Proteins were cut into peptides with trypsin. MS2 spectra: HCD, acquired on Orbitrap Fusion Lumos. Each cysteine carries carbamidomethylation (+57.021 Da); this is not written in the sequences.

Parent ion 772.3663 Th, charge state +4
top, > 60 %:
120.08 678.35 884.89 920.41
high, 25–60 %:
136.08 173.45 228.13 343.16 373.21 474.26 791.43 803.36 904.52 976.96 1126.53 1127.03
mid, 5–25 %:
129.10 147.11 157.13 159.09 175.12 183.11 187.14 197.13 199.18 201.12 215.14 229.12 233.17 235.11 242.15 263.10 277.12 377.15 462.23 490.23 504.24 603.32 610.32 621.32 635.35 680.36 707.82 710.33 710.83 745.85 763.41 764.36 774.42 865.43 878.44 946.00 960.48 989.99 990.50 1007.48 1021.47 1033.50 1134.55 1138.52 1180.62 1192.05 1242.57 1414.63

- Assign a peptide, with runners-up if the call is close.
  1. LNDFITMGELIAYDALSRNESCGGHFR (firm, 99%)

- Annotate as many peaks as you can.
  175.12 is y1, 710.33 is y12(2+), 745.85 is y13(2+), 803.36 is y14(2+), 884.89 is y15(2+), 920.41 is y16(2+), 976.96 is y17(2+), 1033.50 is y18(2+), 1126.53 is y20(2+), 1192.05 is y21(2+), 1242.57 is y22(2+), 228.13 is b2, 343.16 is b3, 490.23 is b4, 603.32 is b5, 1021.47 is b9, 1134.55 is b10, 462.23 is a4, 183.11 is internal LS-H2O, 187.14 is internal IT-CO, 197.13 is internal IT-H2O, 201.12 is internal LS, 215.14 is internal IT, 235.11 is internal AY, 263.10 is internal DF, 377.15 is internal NDF, 120.08 is F immonium, 136.08 is Y immonium, 710.83 is y12(2+) isotope, 1127.03 is y20(2+) isotope

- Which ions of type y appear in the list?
  y1, y12, y13, y14, y15, y16, y17, y18, y20, y21 and y22.

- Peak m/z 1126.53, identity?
  The ion y20(2+) gives the peak at m/z 1126.53; it corresponds to the last 20 residues (GELIAYDALSRNESCGGHFR), charge 2+.

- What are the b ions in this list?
  b2, b3, b4, b5, b9 and b10.